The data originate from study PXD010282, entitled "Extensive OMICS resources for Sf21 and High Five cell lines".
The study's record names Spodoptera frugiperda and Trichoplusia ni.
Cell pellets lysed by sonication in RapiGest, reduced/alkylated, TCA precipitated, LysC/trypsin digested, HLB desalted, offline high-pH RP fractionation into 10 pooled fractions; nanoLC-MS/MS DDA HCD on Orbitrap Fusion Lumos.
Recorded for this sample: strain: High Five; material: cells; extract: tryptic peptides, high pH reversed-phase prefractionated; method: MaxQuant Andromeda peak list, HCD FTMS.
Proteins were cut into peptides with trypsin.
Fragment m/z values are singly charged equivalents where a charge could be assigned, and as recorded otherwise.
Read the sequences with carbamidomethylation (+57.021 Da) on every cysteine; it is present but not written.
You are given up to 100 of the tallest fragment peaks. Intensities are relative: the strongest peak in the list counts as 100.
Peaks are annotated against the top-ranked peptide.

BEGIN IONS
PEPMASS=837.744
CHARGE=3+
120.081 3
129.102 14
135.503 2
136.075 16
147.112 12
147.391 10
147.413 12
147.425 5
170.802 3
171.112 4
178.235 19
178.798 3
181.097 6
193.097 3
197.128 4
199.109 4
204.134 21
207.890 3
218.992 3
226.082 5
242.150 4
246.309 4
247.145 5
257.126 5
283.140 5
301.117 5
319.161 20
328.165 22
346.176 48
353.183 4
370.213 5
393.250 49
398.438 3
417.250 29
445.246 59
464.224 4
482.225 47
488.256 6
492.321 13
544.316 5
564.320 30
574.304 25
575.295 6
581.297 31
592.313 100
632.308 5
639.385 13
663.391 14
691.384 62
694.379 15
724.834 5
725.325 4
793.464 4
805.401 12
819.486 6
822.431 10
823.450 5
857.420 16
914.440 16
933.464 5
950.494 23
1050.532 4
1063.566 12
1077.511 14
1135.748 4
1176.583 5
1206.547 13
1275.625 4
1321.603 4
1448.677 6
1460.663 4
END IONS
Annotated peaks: y1-H2O = 129.102 | Imm-Y = 136.075 | y1 = 147.112 | y2 = 204.134 | int. GPQ = 283.140 | y3 = 319.161 | y4 = 482.225 | b4 = 488.256 | b5 = 575.295 | y5 = 581.297 | b6 = 632.308 | y6 = 694.379 | b13^2 = 724.834 | y7-NH3 = 805.401 | y7 = 822.431 | b8 = 857.420 | b9 = 914.440 | y8-NH3 = 933.464 | y8 = 950.494 | y9 = 1063.566 | b10 = 1077.511 | b11 = 1206.547
Rank 1: KMEVSGPQGYENQLQQIVYDGK
Estimated confidence: 99%
Modifications: none; Elemental formula: C109H171N29O37S; Calculated monoisotopic mass: 2510.2111 Da; Share of listed intensity explained: 33%; Bond coverage: 16 of 21